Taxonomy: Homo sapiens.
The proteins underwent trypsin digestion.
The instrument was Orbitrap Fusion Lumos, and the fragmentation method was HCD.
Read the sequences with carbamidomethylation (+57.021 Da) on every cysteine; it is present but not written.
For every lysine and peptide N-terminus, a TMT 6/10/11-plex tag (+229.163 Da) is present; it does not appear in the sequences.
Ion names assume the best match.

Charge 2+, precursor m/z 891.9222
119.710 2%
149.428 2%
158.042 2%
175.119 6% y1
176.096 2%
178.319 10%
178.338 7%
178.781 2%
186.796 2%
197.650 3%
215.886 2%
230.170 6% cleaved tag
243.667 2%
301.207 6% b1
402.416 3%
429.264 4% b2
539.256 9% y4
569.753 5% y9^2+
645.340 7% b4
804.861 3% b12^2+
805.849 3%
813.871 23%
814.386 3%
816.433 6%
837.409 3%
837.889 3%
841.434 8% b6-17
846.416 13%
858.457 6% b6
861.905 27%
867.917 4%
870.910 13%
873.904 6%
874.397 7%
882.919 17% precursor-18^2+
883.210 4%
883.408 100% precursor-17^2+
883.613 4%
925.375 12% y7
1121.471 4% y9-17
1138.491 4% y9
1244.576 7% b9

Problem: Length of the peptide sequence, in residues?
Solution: 13 residues.

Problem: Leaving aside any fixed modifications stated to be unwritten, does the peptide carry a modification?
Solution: None.

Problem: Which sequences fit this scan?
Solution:
1. AQSEGRPCEYNSR, 99%

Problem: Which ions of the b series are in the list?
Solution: b1, b2, b4, b6, b9 and b12.

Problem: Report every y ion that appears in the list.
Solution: y1, y4, y7 and y9.